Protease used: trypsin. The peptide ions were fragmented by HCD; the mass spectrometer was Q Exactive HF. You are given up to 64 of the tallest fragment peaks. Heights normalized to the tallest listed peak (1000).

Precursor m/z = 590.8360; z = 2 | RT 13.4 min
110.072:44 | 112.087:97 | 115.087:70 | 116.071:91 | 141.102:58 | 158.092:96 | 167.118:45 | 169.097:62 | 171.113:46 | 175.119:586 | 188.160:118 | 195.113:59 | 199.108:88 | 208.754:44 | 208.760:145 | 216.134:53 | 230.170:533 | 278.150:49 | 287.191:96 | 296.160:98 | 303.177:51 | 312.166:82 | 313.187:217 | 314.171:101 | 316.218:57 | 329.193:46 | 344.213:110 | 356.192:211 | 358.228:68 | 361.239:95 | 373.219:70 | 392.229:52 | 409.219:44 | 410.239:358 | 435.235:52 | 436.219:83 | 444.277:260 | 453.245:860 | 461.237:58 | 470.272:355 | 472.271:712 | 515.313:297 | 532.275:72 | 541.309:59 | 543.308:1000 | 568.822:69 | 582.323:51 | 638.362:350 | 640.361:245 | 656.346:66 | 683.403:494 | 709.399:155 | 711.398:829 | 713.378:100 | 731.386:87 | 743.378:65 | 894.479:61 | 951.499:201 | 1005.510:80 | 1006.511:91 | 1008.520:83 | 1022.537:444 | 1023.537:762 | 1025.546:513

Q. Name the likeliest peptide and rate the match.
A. (tmt)-GGQAPAPPTR
Estimated probability: 99%

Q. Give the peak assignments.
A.
| m/z | ion |
|---|---|
| 112.087 | immonium R-NH3 |
| 141.102 | internal-AP-CO |
| 158.092 | y(1)-NH3 |
| 167.118 | internal-PP-CO |
| 169.097 | internal-AP |
| 171.113 | internal-PT-CO |
| 175.119 | y(1) |
| 195.113 | internal-PP |
| 199.108 | internal-PT |
| 230.170 | intact tag |
| 278.150 | internal-PPT-H2O |
| 287.191 | b(1) |
| 296.160 | internal-PPT |
| 316.218 | a(2) |
| 344.213 | b(2) |
| 356.192 | y(3)-NH3 |
| 373.219 | y(3) |
| 444.277 | a(3) |
| 453.245 | y(4)-NH3 |
| 470.272 | y(4) |
| 472.271 | b(3) |
| 515.313 | a(4) |
| 541.309 | y(5) |
| 543.308 | b(4) |
| 582.323 | p-NH3^2 |
| 638.362 | y(6) |
| 640.361 | b(5) |
| 683.403 | a(6) |
| 709.399 | y(7) |
| 711.398 | b(6) |
| 894.479 | y(9) |

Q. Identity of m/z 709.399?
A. Assignment for m/z 709.399: y(7), i.e. the last 7 residues (APAPPTR), charge 1+.

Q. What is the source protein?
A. Scinderin (SCIN, Q9Y6U3), residues 502 to 511.

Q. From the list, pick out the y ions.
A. y1, y3, y4, y5, y6, y7 and y9.

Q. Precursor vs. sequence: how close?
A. A theoretical m/z of 590.8354 puts the error at +1.0 ppm.